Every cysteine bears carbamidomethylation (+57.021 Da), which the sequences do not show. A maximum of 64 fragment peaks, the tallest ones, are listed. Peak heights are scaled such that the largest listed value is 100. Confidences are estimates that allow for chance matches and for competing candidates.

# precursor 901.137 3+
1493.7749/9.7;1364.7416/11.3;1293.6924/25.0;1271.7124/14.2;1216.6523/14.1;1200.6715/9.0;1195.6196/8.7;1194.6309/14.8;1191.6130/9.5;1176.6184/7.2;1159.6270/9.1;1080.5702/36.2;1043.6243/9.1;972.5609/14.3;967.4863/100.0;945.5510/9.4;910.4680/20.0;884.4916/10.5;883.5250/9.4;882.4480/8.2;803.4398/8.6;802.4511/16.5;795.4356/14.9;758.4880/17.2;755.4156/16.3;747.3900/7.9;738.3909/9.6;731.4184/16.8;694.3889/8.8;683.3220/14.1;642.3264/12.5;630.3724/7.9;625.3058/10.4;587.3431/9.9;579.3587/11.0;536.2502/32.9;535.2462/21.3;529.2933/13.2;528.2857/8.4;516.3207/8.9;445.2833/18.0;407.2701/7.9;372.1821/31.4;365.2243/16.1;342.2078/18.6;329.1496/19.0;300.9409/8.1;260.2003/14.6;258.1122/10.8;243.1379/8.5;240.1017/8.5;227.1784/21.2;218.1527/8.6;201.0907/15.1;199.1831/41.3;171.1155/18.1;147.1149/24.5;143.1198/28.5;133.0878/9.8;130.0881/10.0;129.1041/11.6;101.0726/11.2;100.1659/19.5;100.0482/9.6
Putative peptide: LIDVTNNHSSLVAEQLGN[Deamidated]TDATFIK
Conf.: secure
Modifications: deamidation on N18; Elemental formula: C117H189N31O42; Calculated mass: 2700.3606 Da; Intensity explained: 54%; From protein: DUF1827 domain-containing protein (CKN69_08050, A0A2R7ZZC8); Position in protein: 3-27; Observed mass: 2700.389 Da; Order not fixed by the main ion series: V4-L11, A21-T22
Assigned peaks:
101.0726 Q immonium
129.1041 y1-H2O
130.0881 y1-NH3
143.1198 int(VA-CO)
147.1149 y1
171.1155 int(VA)
199.1831 a2
201.0907 int(AE)
227.1784 b2
240.1017 int(EQ-H2O)
258.1122 int(EQ)
260.2003 y2
329.1496 int(AEQ)
342.2078 b3
407.2701 y3
579.3587 y5
694.3889 y6
738.3909 b14-H2O 2+
747.3900 b14 2+
795.4356 y7
910.4680 y8
967.4863 y9
1080.5702 y10
1176.6184 b11-H2O
1191.6130 y11-NH3
1194.6309 b11
1293.6924 b12
1364.7416 b13
1493.7749 b14

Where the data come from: Experimental condition: material: bacterial cells; medium: meat simulation medium; time: exponential growth phase. Enzyme: trypsin. For these measurements the instrument was Q Exactive HF-X and fragmentation was done by HCD.